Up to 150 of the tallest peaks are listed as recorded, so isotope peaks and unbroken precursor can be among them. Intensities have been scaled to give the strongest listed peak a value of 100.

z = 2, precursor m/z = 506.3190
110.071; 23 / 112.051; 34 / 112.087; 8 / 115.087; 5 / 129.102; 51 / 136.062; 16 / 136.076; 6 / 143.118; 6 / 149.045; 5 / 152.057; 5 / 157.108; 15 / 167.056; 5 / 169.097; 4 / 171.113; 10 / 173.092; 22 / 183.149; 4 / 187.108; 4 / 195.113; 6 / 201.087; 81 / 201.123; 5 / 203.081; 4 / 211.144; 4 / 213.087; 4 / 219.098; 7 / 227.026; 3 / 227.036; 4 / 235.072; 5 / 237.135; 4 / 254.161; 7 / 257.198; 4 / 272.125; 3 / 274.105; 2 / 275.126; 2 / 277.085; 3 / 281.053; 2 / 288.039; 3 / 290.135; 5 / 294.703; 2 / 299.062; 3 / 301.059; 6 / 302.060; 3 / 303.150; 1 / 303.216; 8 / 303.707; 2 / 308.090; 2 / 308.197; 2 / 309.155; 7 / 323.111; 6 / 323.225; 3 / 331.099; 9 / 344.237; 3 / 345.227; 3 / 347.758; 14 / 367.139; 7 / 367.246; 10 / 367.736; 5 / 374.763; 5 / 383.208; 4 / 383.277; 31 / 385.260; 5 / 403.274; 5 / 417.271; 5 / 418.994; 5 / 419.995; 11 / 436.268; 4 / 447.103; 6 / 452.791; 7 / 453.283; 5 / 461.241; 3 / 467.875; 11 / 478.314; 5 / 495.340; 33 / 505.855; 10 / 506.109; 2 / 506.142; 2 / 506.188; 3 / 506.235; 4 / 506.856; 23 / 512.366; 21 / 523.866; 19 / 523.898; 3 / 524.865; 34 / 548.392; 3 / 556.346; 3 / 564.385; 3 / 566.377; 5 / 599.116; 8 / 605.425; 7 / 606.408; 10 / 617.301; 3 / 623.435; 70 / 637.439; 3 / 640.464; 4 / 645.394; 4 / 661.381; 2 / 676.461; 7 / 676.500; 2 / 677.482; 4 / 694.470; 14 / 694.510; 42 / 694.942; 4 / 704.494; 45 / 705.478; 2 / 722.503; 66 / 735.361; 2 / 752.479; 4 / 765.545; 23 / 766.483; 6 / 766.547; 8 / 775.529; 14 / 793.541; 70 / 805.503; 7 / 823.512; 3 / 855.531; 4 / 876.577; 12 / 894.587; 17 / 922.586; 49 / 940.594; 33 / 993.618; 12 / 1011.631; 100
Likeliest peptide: RPIKKVAEA (confidence 99%)
Modified residues: none
Elemental formula: C45H82N14O12
Calculated mass: 1010.6237 Da
Matched intensity: 51%
Bond coverage: 8 of 8
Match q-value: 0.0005
Protein match: pre-rRNA 2'-O-ribose RNA methyltransferase FTSJ3 (FTSJ3, Q8IY81)
Protein positions: 737-745
Taxon: Homo sapiens
Measured neutral mass: 1010.623 Da
Residues whose order the peaks leave open: none
Peak assignments:
* 219.098 = y2
* 290.135 = y3
* 645.394 = y6
* 855.531 = y8
* 254.161 = b2
* 367.246 = b3
* 495.340 = b4
* 623.435 = b5
* 722.503 = b6
* 793.541 = b7
* 922.586 = b8
* 201.087 = y2-H2O
* 272.125 = y3-H2O
* 237.135 = b2-NH3
* 478.314 = b4-NH3
* 605.425 = b5-H2O
* 606.408 = b5-NH3
* 303.216 = b5-H2O 2+
* 303.707 = b5-NH3 2+
* 704.494 = b6-H2O
* 705.478 = b6-NH3
* 775.529 = b7-H2O
* 452.791 = b8-H2O 2+
* 453.283 = b8-NH3 2+
* 694.510 = a6
* 765.545 = a7
* 894.587 = a8
* 1011.631 = prec
* 637.439 = internal PIKKVA
* 112.087 = Imm-R-NH3
* 766.547 = a7 iso1

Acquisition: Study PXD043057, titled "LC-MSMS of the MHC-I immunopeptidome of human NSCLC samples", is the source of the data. The origin of the sample is Homo sapiens. Sample details: material: lung tumor tissue; clinical group: non-small cell lung carcinoma; extract: MHC class I immunoprecipitation (W6/32), eluted peptides. The samples were not digested with a protease. Instrument for these spectra: orbitrap.